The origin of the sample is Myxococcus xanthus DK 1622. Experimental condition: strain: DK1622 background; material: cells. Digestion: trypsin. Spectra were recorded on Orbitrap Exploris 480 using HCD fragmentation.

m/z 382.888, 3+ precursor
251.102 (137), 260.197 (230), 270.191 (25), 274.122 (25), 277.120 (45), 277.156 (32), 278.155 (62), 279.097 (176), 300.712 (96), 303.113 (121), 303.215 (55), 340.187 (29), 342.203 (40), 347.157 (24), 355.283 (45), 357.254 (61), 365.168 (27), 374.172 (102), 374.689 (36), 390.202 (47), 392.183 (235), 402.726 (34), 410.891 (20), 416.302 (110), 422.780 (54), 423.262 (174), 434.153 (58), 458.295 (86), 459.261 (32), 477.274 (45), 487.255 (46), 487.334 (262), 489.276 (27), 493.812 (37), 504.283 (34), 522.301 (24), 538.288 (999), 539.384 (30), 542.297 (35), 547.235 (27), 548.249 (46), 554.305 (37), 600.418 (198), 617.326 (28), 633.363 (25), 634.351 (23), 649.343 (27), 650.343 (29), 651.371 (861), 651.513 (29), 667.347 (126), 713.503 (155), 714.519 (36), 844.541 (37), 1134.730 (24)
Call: C[+57.0215]AAMILALKR
Probability correct: 99%
Modifications: carbamidomethylation on C1
Calculated mass: 1145.6413 Da
Matched intensity: 25%
Bonds covered: 8 of 9
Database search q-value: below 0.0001
Protein match: Glu/Leu/Phe/Val dehydrogenase family protein (MXAN_4327, Q1D4C2)
Protein positions: 488-497
Species: Myxococcus xanthus
Measured neutral mass: 1145.642 Da
Fragment annotation:
mz,ion
303.215,y2
416.302,y3
487.334,y4
600.418,y5
300.712,y5^2
713.503,y6
357.254,y6^2
844.541,y7
422.780,y7^2
458.295,y8^2
493.812,y9^2
303.113,b3
434.153,b4
547.235,b5
274.122,int(AAM)